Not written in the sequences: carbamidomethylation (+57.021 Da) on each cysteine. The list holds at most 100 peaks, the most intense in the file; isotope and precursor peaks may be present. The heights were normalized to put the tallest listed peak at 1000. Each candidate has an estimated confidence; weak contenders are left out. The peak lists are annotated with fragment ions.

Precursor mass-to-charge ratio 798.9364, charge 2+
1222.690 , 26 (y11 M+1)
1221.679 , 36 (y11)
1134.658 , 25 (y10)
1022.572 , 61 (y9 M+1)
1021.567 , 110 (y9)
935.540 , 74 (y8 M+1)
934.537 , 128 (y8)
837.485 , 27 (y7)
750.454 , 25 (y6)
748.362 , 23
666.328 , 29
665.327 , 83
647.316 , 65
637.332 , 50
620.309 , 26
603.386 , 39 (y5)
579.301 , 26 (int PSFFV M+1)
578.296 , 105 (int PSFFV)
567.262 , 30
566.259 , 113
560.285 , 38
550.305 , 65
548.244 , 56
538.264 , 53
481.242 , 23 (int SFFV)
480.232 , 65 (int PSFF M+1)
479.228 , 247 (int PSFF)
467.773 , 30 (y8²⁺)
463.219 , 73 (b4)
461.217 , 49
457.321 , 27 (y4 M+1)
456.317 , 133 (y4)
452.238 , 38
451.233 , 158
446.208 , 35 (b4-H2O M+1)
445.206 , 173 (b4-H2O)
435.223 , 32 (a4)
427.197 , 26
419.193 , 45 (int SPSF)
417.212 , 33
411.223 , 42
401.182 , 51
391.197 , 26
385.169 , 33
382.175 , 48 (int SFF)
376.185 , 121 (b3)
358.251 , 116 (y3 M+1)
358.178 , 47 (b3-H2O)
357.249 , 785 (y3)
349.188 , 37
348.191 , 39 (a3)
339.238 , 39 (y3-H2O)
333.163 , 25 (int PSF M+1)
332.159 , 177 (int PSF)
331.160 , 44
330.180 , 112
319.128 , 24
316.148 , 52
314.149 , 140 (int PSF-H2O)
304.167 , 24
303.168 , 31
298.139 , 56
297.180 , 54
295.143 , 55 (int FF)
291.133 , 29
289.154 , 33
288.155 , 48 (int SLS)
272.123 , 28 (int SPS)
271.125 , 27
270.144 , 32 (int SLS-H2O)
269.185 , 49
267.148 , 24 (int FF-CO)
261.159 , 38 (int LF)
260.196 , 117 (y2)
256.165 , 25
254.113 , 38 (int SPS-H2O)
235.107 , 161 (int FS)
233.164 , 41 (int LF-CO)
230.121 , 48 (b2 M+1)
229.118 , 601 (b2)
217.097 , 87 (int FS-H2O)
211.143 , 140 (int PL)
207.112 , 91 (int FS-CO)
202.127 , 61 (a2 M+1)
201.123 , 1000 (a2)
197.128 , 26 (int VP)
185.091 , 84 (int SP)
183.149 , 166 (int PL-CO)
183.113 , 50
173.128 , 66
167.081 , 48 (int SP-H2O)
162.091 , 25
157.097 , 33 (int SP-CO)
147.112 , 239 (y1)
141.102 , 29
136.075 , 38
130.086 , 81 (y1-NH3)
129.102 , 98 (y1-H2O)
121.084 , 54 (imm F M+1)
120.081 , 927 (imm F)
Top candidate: DLFSLSPSFFVPLK (0.99)
Modifications: none; Formula: C79H117N15O20; Calculated monoisotopic mass: 1595.8599 Da; Share of listed intensity explained: 80%; Order not shown by the fragments: D1-L2

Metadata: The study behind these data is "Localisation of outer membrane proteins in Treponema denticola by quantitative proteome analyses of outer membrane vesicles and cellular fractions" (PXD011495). Derived from Treponema denticola ATCC 35405. Protein digestion was performed with trypsin. MS instrument: Q Exactive.